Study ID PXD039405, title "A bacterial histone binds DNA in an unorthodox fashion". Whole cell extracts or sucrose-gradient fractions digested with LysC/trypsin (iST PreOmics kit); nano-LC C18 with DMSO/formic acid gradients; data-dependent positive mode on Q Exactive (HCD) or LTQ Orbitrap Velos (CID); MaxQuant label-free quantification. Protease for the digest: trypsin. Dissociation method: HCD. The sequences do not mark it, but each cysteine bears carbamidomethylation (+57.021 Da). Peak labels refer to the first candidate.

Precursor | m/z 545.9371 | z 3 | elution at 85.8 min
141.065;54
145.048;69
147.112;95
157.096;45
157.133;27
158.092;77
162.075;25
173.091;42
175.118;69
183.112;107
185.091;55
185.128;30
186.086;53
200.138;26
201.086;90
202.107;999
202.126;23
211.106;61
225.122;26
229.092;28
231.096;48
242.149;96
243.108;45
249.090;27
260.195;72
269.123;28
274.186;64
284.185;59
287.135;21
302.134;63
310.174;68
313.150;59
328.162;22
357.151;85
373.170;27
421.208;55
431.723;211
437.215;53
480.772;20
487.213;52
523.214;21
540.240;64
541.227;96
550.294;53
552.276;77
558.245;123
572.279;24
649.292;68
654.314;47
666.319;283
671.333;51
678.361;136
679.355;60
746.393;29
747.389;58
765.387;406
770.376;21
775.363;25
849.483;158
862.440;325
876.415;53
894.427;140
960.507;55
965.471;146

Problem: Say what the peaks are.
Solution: [(147.112, "y1 +K"), (310.174, "y2 +Y"), (552.276, "y4 +NQ"), (666.319, "y5 +N"), (765.387, "y6 +V"), (894.427, "y7 +E"), (965.471, "y8 +A"), (186.086, "b2 +NA"), (287.135, "b3 +T"), (487.213, "b5 +EA"), (558.245, "b6 +A"), (671.333, "b7 +L"), (421.208, "y3-NH3"), (211.106, "y3-NH3 2+"), (649.292, "y5-NH3"), (876.415, "y7-H2O"), (269.123, "b3-H2O"), (540.240, "b6-H2O"), (541.227, "b6-NH3"), (158.092, "a2"), (302.134, "internal ATE"), (328.162, "internal VNN"), (357.151, "internal NNQ"), (373.170, "internal ATEA")]

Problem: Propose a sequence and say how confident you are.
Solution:
1. NATEAALAEVNNQYK (near certain, 99%)

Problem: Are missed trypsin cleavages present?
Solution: It has none.